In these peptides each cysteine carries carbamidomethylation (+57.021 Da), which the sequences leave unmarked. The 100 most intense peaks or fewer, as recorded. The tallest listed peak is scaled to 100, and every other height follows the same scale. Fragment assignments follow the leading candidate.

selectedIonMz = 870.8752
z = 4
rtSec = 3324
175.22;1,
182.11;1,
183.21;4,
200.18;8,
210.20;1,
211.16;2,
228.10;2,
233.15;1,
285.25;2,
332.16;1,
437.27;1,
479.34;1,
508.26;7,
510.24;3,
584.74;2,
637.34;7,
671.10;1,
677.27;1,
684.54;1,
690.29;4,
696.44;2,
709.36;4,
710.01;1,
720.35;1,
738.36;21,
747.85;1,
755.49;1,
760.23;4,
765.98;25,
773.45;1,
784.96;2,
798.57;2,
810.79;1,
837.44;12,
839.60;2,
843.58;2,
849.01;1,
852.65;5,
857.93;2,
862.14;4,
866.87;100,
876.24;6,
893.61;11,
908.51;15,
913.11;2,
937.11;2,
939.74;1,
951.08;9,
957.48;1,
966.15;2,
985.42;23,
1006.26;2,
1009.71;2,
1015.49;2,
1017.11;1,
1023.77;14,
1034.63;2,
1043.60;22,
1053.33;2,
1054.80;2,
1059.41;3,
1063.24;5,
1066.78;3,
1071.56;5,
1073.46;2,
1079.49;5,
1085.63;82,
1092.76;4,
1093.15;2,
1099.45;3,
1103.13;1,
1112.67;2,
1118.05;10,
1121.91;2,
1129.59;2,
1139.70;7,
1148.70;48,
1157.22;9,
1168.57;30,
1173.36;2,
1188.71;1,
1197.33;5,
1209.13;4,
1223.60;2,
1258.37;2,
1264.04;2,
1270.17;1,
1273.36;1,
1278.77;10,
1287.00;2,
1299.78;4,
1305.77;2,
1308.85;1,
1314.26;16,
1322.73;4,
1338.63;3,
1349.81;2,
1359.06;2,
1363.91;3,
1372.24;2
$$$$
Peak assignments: a2 200.18, b2 228.10, y4 508.26, b5-H2O 510.24, y5 637.34, y6 738.36, b20-H2O³⁺ or b20-NH3³⁺ 765.98, y7 837.44, y8 908.51, y25³⁺ or y17²⁺ 985.42, y26³⁺ 1023.77, y18²⁺ 1063.24, y9 1071.56, b19²⁺ 1099.45, b20²⁺ 1157.22, y10 1168.57, b22-NH3²⁺ 1278.77, b23²⁺ 1322.73, b12-H2O 1338.63
Peptide call: QVGQDGCGYFEDRRPSANCDPYAVTEAMMR
Probability correct: 99%
Alternatives: n/a
Mods: only the fixed ones
Molecular formula: C143H218N44O50S4
Calculated mass: 3479.4751 Da
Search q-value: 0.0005
Stretches of unproven order: Q1-V2, G3-Q4, D5-D12, R13-C19, A27-R30

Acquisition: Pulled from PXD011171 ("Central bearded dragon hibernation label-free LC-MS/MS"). Sample species: Pogona vitticeps. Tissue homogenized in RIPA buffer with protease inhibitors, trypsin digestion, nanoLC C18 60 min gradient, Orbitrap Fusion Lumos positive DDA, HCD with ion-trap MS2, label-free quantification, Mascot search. Enzyme: trypsin. For these measurements the instrument was Orbitrap Fusion Lumos. Fragments were measured at unit resolution, so match them within 0.5 m/z.